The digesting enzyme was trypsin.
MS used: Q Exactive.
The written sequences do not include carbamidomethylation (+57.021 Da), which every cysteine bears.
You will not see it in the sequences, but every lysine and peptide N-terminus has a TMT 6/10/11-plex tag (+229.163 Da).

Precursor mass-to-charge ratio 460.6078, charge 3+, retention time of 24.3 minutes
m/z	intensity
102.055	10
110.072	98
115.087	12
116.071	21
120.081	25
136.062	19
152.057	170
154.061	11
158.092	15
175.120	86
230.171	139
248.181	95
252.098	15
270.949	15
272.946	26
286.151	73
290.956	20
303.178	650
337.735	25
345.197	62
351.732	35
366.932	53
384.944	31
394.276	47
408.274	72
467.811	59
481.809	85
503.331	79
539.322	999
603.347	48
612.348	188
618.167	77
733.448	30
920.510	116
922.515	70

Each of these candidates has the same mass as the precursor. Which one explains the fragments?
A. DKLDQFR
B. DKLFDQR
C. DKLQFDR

Candidate B, DKLFDQR. The b and y ion matches total 5 for A, 8 for B and 5 for C.

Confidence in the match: 0.98
Peak annotations:
120.081: imm F
158.092: y1-NH3
175.120: y1
230.171: tag ion
286.151: y2-NH3
303.178: y2
345.197: b1
351.732: b2++
408.274: b3++
481.809: b4++
539.322: b5++
603.347: b6++
733.448: internal KLFD